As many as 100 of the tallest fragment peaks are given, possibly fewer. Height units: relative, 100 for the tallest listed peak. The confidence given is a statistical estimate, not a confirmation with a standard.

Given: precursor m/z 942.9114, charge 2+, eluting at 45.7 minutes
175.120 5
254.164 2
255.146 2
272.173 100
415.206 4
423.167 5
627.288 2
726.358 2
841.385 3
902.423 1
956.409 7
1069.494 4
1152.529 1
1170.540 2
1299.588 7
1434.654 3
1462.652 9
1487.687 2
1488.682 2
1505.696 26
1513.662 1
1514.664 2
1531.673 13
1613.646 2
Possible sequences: {"SGNRPDVDDITEYC(triox)PR": "90%"}
Modifications: trioxidation on C14
Calculated monoisotopic mass: 1883.7956 Da
Error: +6.7 ppm
Bond coverage: 11 of 15
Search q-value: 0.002
From protein: Receptor-interacting serine/threonine-protein kinase 1 (RIPK1, Q13546)
Taxon: Homo sapiens
Observed mass: 1883.808 Da
Residues whose order the peaks leave open: S1-R4, P5-D6
Peak labels: y2+ = 272.173, b13+ = 1462.652, b12+ = 1299.588, b9+ = 956.409, y3+ = 423.167, y1+ = 175.120, b10+ = 1069.494, b4+ = 415.206, b8+ = 841.385, a13+ = 1434.654, b6+ = 627.288, b11+ = 1170.540, b14+ = 1613.646, y2-NH3+ = 255.146, y2-H2O+ = 254.164, b7+ = 726.358, b11-H2O+ = 1152.529

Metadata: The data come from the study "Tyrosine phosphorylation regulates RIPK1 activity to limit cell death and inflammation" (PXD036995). Material from Homo sapiens was analysed. The study asks how tyrosine phosphorylation of RIPK1 regulates TNF-induced cell death and inflammation. For the proteomics part, Flag-tagged human RIPK1 was overexpressed in HEK293T cells and immunoprecipitated to identify associated proteins, including candidate kinases, by LC-MS/MS of excised gel bands. Experimental condition: strain: HEK293T; material: cells; genotype: overexpression of Flag-tagged human RIPK1; treatment: anti-Flag pull-down of Flag-RIPK1; extract: anti-Flag immunoprecipitate, in-gel tryptic digest. Protease: trypsin. Which instrument and fragmentation? Orbitrap Fusion and HCD.